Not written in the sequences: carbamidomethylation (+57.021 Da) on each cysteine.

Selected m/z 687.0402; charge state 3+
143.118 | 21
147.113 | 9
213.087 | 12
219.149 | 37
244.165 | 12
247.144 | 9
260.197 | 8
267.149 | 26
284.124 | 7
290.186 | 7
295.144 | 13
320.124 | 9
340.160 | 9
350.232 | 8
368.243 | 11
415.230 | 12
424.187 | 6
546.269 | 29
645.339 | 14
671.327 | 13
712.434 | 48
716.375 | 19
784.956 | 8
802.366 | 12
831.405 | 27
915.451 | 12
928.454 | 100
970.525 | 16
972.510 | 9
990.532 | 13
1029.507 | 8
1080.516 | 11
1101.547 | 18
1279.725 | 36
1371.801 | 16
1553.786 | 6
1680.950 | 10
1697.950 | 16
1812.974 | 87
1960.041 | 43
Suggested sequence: VFDEFK(+14.02)PLVEEPQNLIK [0.85]
Mods: methylation on K6 | Theoretical neutral mass: 2058.1037 Da | Precursor error: -2.4 ppm | Bond coverage: 11 of 16 | Protein: Albumin (ALB, P02768) | Location: 397-413 | Protein's organism: Homo sapiens
Labelled peaks:
147.113 y1
219.149 a2
244.165 y4(2+)
247.144 b2
260.197 y2
290.186 internal FK(+14.02)
340.160 internal PQN
712.434 y6
784.956 y13(2+)
970.525 y8
972.510 b8-18
990.532 b8
1279.725 y11
1697.950 y14
1812.974 y15
1960.041 y16

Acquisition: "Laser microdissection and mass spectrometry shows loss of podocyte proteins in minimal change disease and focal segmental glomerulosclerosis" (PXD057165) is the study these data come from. The origin of the sample is Homo sapiens. Conditions of this sample: material: kidney glomeruli (laser-microdissected, FFPE biopsy); clinical group: membranous nephropathy. The enzyme used for digestion was trypsin. Mass spectrometer: Q Exactive.